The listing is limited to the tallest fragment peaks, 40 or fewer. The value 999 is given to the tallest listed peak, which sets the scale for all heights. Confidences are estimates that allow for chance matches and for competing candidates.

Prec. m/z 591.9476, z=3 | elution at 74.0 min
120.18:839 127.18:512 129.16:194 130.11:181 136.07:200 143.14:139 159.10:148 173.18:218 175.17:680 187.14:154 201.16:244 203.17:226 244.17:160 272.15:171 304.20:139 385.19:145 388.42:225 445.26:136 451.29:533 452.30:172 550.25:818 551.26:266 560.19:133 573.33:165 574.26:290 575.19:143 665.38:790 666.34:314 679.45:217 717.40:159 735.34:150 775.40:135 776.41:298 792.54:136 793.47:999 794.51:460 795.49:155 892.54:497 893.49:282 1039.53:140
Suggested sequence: AMSIMNSFVQDVFER [firm]
Chemical formula: C77H120N20O24S2; Mass error: -0.9 ppm; Share of listed intensity explained: 69%; Bonds covered: 9 of 14; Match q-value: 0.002; Precursor neutral mass: 1772.821 Da
Peak identities: imm F 120.18, y1 175.17, b2 203.17, b3-H2O 272.15, y2 304.20, b4-H2O 385.19, y3 451.29, y3+i 452.30, y4 550.25, y4+i 551.26, y5 665.38, y5+i 666.34, b7-H2O 717.40, b7 735.34, y6-H2O 775.40, y6-NH3 776.41, y6 793.47, y6+i 794.51, y7 892.54, y7+i 893.49, y8 1039.53

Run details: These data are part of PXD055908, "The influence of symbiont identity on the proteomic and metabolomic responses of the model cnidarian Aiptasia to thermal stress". Sample source (organism): Exaiptasia diaphana. The sample: material: host tissue fraction (symbionts removed). Proteolytic enzyme: trypsin. Spectra from Orbitrap Fusion Lumos, fragmentation method HCD. The fragment scans are low resolution (about ±0.5 m/z).